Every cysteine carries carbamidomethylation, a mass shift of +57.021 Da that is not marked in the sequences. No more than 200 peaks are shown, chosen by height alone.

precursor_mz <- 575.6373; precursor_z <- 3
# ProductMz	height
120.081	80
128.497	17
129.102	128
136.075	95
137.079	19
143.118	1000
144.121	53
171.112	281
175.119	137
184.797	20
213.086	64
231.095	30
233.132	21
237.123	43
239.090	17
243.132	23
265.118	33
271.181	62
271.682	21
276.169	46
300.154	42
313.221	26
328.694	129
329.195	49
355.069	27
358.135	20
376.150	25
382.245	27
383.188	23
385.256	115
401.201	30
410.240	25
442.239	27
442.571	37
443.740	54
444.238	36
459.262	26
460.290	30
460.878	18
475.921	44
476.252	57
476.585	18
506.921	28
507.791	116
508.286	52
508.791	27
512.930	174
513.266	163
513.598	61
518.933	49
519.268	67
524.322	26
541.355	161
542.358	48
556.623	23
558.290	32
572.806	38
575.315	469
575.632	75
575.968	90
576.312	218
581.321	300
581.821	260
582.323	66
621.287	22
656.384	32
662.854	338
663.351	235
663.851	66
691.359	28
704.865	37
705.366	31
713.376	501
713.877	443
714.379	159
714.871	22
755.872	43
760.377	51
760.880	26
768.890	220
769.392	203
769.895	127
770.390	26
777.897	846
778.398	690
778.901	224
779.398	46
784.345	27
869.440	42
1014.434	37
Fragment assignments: 175.119 -> y1, 385.256 -> y3, 541.355 -> y4, 271.181 -> y4(2+), 656.384 -> y5, 328.694 -> y5(2+), 443.740 -> y7(2+), 507.791 -> y8(2+), 581.321 -> y9(2+), 662.854 -> y10(2+), 713.376 -> y11(2+), 475.921 -> y11(3+), 777.897 -> y12(2+), 518.933 -> y12(3+), 171.112 -> b2, 300.154 -> b3, 401.201 -> b4, 869.440 -> y7-NH3, 572.806 -> y9-NH3(2+), 704.865 -> y11-NH3(2+), 768.890 -> y12-H2O(2+), 383.188 -> b4-H2O, 143.118 -> a2, 575.632 -> precursor(3+), 213.086 -> int(ET-H2O), 231.095 -> int(ET), 237.123 -> int(TY-CO), 243.132 -> int(IE), 265.118 -> int(TY), 276.169 -> int(FK), 120.081 -> imm F, 136.075 -> imm Y, 137.079 -> imm Y 13C, 144.121 -> a2 13C, 271.682 -> y4(2+) 13C, 329.195 -> y5(2+) 13C, 444.238 -> y7(2+) 13C, 476.252 -> y11(3+) 13C, 476.585 -> y11(3+) 13C2, 519.268 -> y12(3+) 13C, 542.358 -> y4 13C, 575.968 -> precursor(3+) 13C, 581.821 -> y9(2+) 13C, 582.323 -> y9(2+) 13C2, 663.351 -> y10(2+) 13C, 663.851 -> y10(2+) 13C2, 705.366 -> y11-NH3(2+) 13C, 713.877 -> y11(2+) 13C, 714.379 -> y11(2+) 13C2, 769.392 -> y12-H2O(2+) 13C, 769.895 -> y12-H2O(2+) 13C2, 770.390 -> y12-H2O(2+) 13C3, 778.398 -> y12(2+) 13C, 778.901 -> y12(2+) 13C2, 779.398 -> y12(2+) 13C3
Best match: GIETYFKTEDRPLR
Confidence in the match: very strong
Chemical formula: C77H121N21O24; Matched intensity: 80%; Backbone bonds with an ion: 10 of 13; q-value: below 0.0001

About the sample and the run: Organism(s): Bacillus atrophaeus ATCC 9372. Recorded for this sample: strain: ATCC 9372; material: spores; extract: SDS-PAGE single band, trypsin digest. Digestion protease: trypsin. Acquired on Q Exactive HF.